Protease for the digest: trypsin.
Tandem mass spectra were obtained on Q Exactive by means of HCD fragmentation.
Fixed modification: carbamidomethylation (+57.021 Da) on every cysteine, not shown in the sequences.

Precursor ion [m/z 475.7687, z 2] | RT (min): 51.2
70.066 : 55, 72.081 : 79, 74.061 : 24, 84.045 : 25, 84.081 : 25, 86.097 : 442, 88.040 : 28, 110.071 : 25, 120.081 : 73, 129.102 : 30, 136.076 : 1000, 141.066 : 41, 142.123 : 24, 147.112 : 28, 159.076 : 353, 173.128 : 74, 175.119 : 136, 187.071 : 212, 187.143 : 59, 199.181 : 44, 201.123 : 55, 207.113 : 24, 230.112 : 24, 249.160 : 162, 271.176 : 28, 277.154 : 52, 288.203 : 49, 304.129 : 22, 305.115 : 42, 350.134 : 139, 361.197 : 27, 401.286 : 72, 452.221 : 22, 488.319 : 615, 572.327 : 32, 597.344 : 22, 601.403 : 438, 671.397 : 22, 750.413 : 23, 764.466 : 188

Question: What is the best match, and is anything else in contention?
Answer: DAYLSLIR (99%)

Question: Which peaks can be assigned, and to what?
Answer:
  175.119 y1+
  288.203 y2+
  401.286 y3+
  488.319 y4+
  601.403 y5+
  764.466 y6+
  187.071 b2+
  350.134 b3+
  271.176 y2-NH3+
  88.040 a1+
  159.076 a2+
  173.128 internal LS-CO
  201.123 internal LS
  249.160 internal YL-CO
  277.154 internal YL
  86.097 imm(L/I)
  136.076 imm(Y)

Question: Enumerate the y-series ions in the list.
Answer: y1, y2, y3, y4, y5 and y6.

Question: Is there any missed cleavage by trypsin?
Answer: No site was missed.

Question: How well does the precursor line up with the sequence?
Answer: Using the theoretical m/z of 475.7689, one obtains an error of -0.5 ppm.

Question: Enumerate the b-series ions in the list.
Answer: b2 and b3.